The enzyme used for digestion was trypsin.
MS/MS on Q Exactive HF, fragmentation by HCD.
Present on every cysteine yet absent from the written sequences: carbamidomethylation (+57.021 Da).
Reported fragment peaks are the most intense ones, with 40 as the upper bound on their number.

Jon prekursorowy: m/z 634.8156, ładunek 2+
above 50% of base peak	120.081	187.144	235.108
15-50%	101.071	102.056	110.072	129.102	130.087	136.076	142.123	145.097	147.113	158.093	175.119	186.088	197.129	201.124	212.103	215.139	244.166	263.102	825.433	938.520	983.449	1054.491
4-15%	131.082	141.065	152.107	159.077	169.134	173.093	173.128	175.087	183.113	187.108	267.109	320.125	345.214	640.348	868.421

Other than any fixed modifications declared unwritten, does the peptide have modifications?
Nope.

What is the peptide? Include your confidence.
LTADSSMFATPK
Confidence: secure, 99%

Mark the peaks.
120.081 -> Imm-F, 129.102 -> y1-H2O, 130.087 -> y1-NH3, 147.113 -> y1, 187.144 -> a2, 197.129 -> b2-H2O, 215.139 -> b2, 244.166 -> y2, 345.214 -> y3, 868.421 -> y8, 983.449 -> y9, 1054.491 -> y10